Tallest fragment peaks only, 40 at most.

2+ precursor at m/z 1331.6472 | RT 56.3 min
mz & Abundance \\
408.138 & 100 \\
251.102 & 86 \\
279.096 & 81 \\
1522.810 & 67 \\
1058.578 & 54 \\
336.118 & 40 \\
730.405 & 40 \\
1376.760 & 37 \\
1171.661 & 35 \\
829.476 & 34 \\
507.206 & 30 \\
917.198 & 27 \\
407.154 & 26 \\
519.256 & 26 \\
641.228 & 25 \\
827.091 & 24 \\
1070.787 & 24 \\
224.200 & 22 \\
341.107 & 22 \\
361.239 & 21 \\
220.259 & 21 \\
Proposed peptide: DYEVDYGANIFGFITQVNENLIK (strong)
Modified residues: none; Elemental formula: C122H180N28O39; Explained intensity: 70%; Bond coverage: 8 of 22; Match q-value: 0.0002; Source protein: Peptidoglycan glycosyltransferase (Fjoh_1455, A5FJX5); Residues: 145-167; Neutral mass: 2661.280 Da; Stretches of unproven order: D1-Y2, D5-I10, F11-F13, T15-Q16, N18-K23
What each peak is: a2+ 251.10, b2+ 279.10, int. DYG 336.12, int. DYGA 407.15, b3+ 408.14, b4+ 507.21, y6+ 730.41, y7+ 829.48, y9+ 1058.58, y10+ 1171.66, y13+ 1522.81

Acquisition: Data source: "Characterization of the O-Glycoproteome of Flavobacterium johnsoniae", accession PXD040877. Biological source: Flavobacterium johnsoniae UW101. Digestion protease: trypsin. Instrument used: Orbitrap Fusion Lumos.